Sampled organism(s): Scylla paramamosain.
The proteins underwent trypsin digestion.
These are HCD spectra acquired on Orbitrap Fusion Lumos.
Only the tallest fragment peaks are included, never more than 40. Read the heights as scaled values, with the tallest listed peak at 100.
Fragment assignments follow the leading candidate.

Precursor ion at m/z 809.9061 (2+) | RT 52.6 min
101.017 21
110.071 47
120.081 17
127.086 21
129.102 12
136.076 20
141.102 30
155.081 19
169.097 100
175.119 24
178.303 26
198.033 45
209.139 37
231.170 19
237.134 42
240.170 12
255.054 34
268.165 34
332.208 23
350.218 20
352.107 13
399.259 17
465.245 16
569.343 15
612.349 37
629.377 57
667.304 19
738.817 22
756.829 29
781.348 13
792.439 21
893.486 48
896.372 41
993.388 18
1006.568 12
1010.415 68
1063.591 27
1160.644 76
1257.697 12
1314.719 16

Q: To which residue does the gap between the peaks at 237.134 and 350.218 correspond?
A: Measured gap 113.084 versus residue mass 113.084: a match to leucine or isoleucine (L/I).

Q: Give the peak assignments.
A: 1010.42 [b9], 110.07 [H immonium], 237.13 [b2], 896.37 [b8], 209.14 [a2], 268.17 [internal PAV], 332.21 [b3-H2O], 350.22 [b3], 667.30 [b6], 231.17 [y2], 993.39 [b9-NH3], 399.26 [y4], 465.25 [b4], 781.35 [b7]

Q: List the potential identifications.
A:
1. HVIDSDNDNPLPAVL [0.99]

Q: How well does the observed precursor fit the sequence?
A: That is an error of -1.4 ppm, since the calculated m/z is 809.9072.

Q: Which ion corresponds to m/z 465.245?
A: Ion: b4. m/z: 465.245. Corresponds to the first 4 residues (HVID), charge 1+.

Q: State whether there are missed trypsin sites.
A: Missed cleavages: none.

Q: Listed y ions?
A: y2 and y4.